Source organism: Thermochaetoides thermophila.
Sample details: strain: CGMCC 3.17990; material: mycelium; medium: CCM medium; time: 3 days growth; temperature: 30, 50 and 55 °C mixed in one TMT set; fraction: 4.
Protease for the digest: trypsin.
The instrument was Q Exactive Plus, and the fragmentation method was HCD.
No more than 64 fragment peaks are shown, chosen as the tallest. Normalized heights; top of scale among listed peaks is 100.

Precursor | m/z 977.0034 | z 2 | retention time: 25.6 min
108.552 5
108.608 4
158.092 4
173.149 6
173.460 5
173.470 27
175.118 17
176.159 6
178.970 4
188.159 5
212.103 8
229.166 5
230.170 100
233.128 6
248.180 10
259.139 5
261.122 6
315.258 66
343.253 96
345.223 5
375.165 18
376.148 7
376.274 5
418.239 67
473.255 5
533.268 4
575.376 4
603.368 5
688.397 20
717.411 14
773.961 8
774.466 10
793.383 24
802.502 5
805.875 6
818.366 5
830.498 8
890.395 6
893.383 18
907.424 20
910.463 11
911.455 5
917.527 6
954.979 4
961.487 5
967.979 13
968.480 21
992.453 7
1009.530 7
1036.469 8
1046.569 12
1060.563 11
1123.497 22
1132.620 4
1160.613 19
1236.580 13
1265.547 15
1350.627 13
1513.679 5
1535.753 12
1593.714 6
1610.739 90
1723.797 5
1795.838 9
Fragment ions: y1-NH3 158.092; y1 175.118; internal NP 212.103; intact tag 230.170; internal PY-CO 233.128; y2-NH3 259.139; internal PY 261.122; a1 315.258; b1 343.253; internal PYN 375.165; internal PYD 376.148; y4 418.239; y5 533.268; a3 575.376; b3 603.368; b4 717.411; y7 793.383; a5 802.502; y14²⁺ 805.875; b5 830.498; y8-NH3 890.395; y8 907.424; b6 917.527; prec-NH3²⁺ 968.480; y9 1036.469; b7 1046.569; y10 1123.497; a8 1132.620; b8 1160.613; y11 1236.580; y12 1350.627; y13 1513.679; b11 1535.753; y14-NH3 1593.714; y14 1610.739
Interpretation: [TMT6plex]-LPYNLSENPYDAATR
How sure: 90%
Runners-up: none in contention
Calculated mass: 1951.9842 Da
Precursor error: +4.1 ppm
Share of listed intensity explained: 75%
Backbone bonds with an ion: 11 of 14
From protein: Putative ubiquitin binding protein (CTHT_0004050, G0RZS8)
Protein positions: 433-447
Taxon: Chaetomium thermophilum
Order not shown by the fragments: P9-Y10, A12-T14